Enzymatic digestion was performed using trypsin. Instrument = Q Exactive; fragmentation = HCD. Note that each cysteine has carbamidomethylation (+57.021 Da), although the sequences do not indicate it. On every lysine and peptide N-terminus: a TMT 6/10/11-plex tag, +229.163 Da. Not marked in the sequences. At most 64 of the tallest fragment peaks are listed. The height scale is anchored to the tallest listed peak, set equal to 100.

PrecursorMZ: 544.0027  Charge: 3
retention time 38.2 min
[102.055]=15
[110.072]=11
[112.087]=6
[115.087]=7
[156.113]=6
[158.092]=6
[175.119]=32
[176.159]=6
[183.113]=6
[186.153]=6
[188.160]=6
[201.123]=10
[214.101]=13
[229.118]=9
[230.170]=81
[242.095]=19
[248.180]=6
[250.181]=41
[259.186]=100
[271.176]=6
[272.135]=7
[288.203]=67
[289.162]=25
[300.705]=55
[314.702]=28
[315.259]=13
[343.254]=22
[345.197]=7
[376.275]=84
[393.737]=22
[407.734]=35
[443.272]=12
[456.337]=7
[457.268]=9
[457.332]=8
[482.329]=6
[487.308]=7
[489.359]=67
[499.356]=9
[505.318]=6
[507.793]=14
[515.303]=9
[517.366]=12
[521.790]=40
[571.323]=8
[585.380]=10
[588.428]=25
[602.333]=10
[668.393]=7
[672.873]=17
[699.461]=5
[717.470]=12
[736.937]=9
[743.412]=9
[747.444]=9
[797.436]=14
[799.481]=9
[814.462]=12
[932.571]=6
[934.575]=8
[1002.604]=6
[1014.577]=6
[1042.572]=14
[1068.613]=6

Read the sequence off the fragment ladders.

The precursor is at m/z 544.0027, its charge is 3+, and its neutral mass is 1628.986 Da.

y series read C-terminus first; origin at water plus a proton (19.018):
y1 376.275: +357.257 = K(+229.16)
y2 489.359: +113.084 = L/I
y3 588.428: +99.069 = V
y4 717.470: +129.042 = E
y? 1002.604: +285.134 = a mass that would fit E + R, or V + W
Remaining mass between the last y ion and MH+: 627.39 = an unassigned stretch

b series, N-terminal end first, starting from the mass of a proton (1.007):
b1 343.254: +342.247 = L/I with the terminal +229.16
b2 499.356: +156.102 = R
b? 814.462: +315.106 = a mass that would fit E + W
b? 1042.572: +228.110 = a mass that would fit D + L/I, or E + V, or M + P
From the end of the b ladder to the whole peptide (MH+, less water): 569.41 = an unassigned stretch

The complement of y 1002.604 lies 129.04 from b 499.356: E
The complement of y 1002.604 lies 186.07 from b 814.462: a mass that would fit W, or A + D, or E + G
The complement of y 717.470 lies 99.07 from b 814.462: V

What the steps support is LRE[186.07]VEVLK; they leave the rest open. Each L may be isoleucine.

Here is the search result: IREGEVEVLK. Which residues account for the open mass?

186.07 Da is GE, whose residues add up to 186.064.
Its calculated mass is 1628.987 Da, and the precursor gives 1628.986.

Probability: 99%
Peak assignments: y1+ (376.28) | y2+ (489.36) | y3+ (588.43) | y4+ (717.47) | y7+ (1002.60) | b1+ (343.25) | b2+ (499.36) | b2++ (250.18) | b3++ (314.70) | b5+ (814.46) | b5++ (407.73) | b6++ (457.27) | b7+ (1042.57) | b7++ (521.79) | b8++ (571.32) | y4-H2O+ (699.46) | b2-NH3+ (482.33) | b4-NH3+ (668.39) | b5-NH3+ (797.44) | a1+ (315.26) | a7+ (1014.58) | Imm-E (102.06) | Imm-R-NH3 (112.09) | whole tag (230.17)